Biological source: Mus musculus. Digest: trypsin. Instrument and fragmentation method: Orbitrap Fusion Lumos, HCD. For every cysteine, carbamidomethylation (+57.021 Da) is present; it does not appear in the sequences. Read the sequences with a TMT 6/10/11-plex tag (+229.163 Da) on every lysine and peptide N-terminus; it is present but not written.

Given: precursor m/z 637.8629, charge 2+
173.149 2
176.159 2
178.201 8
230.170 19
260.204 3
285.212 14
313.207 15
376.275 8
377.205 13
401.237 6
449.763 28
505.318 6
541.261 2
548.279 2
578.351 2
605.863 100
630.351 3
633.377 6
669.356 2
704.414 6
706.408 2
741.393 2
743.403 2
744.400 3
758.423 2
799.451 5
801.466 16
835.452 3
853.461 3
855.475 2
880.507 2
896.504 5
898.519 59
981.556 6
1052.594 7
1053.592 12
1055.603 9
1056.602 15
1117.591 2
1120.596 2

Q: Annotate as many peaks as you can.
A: 230.17 [intact tag], 376.28 [y1], 377.21 [b1], 401.24 [y5^2+], 449.76 [y6^2+], 505.32 [y2], 578.35 [b4-CH4SO], 605.86 [precursor-CH4SO^2+], 633.38 [y3], 704.41 [y4], 706.41 [b5-CH4SO], 801.47 [y5], 835.45 [b6-CH4SO], 880.51 [y6-H2O], 898.52 [y6]

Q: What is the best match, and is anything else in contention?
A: M[Oxidation]PPAQEK
Match probability: 99%
Could also be: none in contention

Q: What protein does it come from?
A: Tapasin (Tapbp, Q9R233), residues 231 to 237.

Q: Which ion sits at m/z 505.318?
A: Assignment for m/z 505.318: y2, i.e. the last 2 residues (EK), charge 1+.